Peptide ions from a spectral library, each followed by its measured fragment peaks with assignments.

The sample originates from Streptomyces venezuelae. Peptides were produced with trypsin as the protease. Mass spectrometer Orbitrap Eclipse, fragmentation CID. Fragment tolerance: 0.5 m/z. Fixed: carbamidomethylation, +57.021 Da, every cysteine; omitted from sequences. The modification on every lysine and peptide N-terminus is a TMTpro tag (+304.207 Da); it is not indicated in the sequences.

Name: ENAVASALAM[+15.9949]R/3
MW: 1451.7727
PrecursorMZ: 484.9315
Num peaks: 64
175.13 2 y1
289.16 2
310.21 10 b3(2+)
322.19 11 y2
323.46 2
332.66 6 y6(2+)
345.67 3
359.68 67
360.31 3
368.25 24 y7(2+)
371.31 3
375.19 2
393.22 43 y3
394.10 3 y3 iso1
395.27 52 b5(2+)
408.80 6
416.38 3
417.76 5 y8(2+)
418.42 1
424.62 3
425.42 2
429.13 2
429.77 20 b6-H2O(2+)
438.73 26 b6(2+)
439.36 3
449.35 2
451.41 6
452.24 2
457.49 3
463.81 7
465.24 100 b7-H2O(2+)
465.87 10
467.08 3
469.36 2
470.41 2
473.11 12
474.28 30 b7(2+)
475.84 12
478.84 13
501.36 3 y10-H2O(2+)
506.32 52 y4
507.38 3 y4 iso1
521.98 3
530.82 52 b8(2+)
548.31 4 b2
565.51 2
566.41 18 b9(2+)
577.37 17 y5
578.34 2 y5 iso1
618.58 3
619.40 43 b3
620.46 4 b3 iso1
639.85 12 b10(2+)
646.26 4
664.40 29 y6
665.41 4 y6 iso1
717.44 12 y7-H2O
718.45 19 b4
719.39 3 b4 iso1
735.46 43 y7
736.44 5 y7 iso1
789.51 5 b5
816.43 2
858.51 2
Certainty: 99%

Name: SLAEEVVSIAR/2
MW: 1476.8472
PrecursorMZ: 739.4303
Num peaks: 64
229.08 3
246.16 4 y2
392.28 10 b1
417.77 4
446.21 5 y4
467.29 11
487.33 3
505.38 14 b2
516.86 3
545.47 10 y5
551.35 5
556.85 3
560.36 3
572.43 3
576.47 9 b3
636.56 3
644.52 27 y6
662.40 3
667.16 2
705.44 14 b4
715.65 4
718.46 7
730.57 35 parent-H2O(2+)
760.31 8
761.08 7
772.23 5
773.52 18 y7
806.67 6
811.88 2
812.51 6
834.42 31 b5
889.43 3
902.53 7 y8
905.51 4
906.75 3
933.58 17 b6
973.61 15 y9
986.32 16
1029.10 3
1031.33 13
1032.62 15 b7
1086.74 16 y10
1101.66 12 b8-H2O
1119.54 8 b8
1153.82 4
1173.76 7
1214.76 6 b9-H2O
1245.70 7
1246.67 3
1248.80 19
1298.78 3
1303.84 16 b10
1304.79 6 b10 iso1
1316.82 28
1317.82 62
1318.75 11
1319.72 3
1321.84 79
1322.83 100
1323.86 43
1325.50 3
1346.89 5
1349.79 5
1350.92 4
Certainty: 99%

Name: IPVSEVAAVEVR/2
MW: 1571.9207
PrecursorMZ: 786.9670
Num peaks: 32
274.27 3 y2
305.27 4
390.36 12 a1
417.34 2
418.35 36 b1
500.80 2
536.37 1
614.47 3 b3
622.36 1
644.43 1
743.53 3 y7
751.98 1
778.11 2
830.55 2 b5
929.67 1 b6
959.62 4 y9
1000.70 2 b7
1071.74 2 b8
1116.58 1
1155.77 100 y11
1156.76 7 y11 iso1
1170.82 2 b9
1268.81 1
1299.85 7 b10
1343.89 2
1398.91 2 b11
1411.92 7
1412.93 9
1413.92 4
1416.98 3
1417.94 11
1418.91 3
Certainty: 99%

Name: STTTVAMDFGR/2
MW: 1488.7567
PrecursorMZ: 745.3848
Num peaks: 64
361.48 3
362.25 3 y3-NH3
379.29 59 y3
388.98 3
392.27 5 b1
397.77 3
433.27 3
452.39 3
477.17 2
490.19 5
491.35 2
493.34 4 b2
494.34 5 y4
594.49 5 b3
625.34 2 y5
679.66 4
695.56 3 b4
696.40 8 y6
703.47 2
712.75 2
714.48 11
722.59 2
723.45 23
724.36 5
727.58 2
736.40 32 parent-H2O(2+)
766.39 2
776.45 2 b5-H2O
780.71 2
794.57 13 b5
795.44 3
822.13 4
865.60 15 b6
876.14 3
896.51 4 y8
918.67 2
995.61 2
996.56 9 b7
997.54 7
998.53 2
999.76 3
1000.53 4
1038.61 5
1051.05 2
1098.64 16 y10
1111.65 100 b8
1112.58 4 b8 iso1
1185.62 5
1257.64 4
1258.73 8 b9
1260.66 8
1311.61 4
1312.62 2
1315.72 6 b10
1316.67 5 b10 iso1
1328.79 25
1329.76 33
1330.69 13
1332.92 4
1333.72 45
1334.75 55
1335.78 38
1362.85 3
1363.76 3
Certainty: 99%